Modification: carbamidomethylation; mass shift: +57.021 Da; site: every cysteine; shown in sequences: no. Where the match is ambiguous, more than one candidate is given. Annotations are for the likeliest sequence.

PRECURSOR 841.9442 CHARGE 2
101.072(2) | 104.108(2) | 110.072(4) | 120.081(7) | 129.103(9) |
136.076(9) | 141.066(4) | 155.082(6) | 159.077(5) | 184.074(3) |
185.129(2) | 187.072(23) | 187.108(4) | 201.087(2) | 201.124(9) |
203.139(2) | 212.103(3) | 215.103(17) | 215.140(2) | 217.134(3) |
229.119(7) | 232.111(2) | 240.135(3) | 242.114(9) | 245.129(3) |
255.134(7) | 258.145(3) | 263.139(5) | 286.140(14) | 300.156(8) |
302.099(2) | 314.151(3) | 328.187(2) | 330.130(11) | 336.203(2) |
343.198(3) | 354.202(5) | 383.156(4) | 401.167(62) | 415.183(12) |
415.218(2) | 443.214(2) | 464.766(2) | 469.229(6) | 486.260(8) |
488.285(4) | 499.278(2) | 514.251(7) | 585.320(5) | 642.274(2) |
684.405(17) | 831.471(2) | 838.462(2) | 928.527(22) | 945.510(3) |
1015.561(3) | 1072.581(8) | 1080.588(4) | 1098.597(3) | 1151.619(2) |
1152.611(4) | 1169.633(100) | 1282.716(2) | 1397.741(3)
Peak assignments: immonium F = 120.081 | internal PG = 155.082 | a2 = 159.077 | b2 = 187.072 | internal DV-28 = 187.108 | y2-18 = 201.087 | internal DI-28 = 201.124 | internal DV = 215.103 | internal PF-28 = 217.134 | internal DI = 229.119 | internal PGS = 242.114 | internal PF = 245.129 | a3 = 258.145 | b3 = 286.140 | internal VDI = 328.187 | internal DVD = 330.130 | b4-18 = 383.156 | b4 = 401.167 | internal DVDI = 443.214 | y8^2 = 464.766 | a5 = 486.260 | y4 = 488.285 | y9-18^2 = 499.278 | b5 = 514.251 | y11^2 = 585.320 | y6 = 684.405 | y7 = 831.471 | y8 = 928.527 | y9 = 1015.561 | y10 = 1072.581 | y11-18 = 1151.619 | y11-17 = 1152.611 | y11 = 1169.633 | y12 = 1282.716 | y13 = 1397.741
Plausible peptides:
1. ADVDIPGSPFPVRIEA (0.98)
Precursor error: +3.7 ppm | Explained intensity: 77% | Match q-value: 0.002 | Measured neutral mass: 1681.874 Da | Specificity: one end was not made by the enzyme

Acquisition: organism=Macrostomum lignano. The sample: strain: DV1; material: tail tissue; extract: deglycosylated. The peptides result from digestion with Lys-N. The peptide ions were fragmented by HCD; the mass spectrometer was Q Exactive.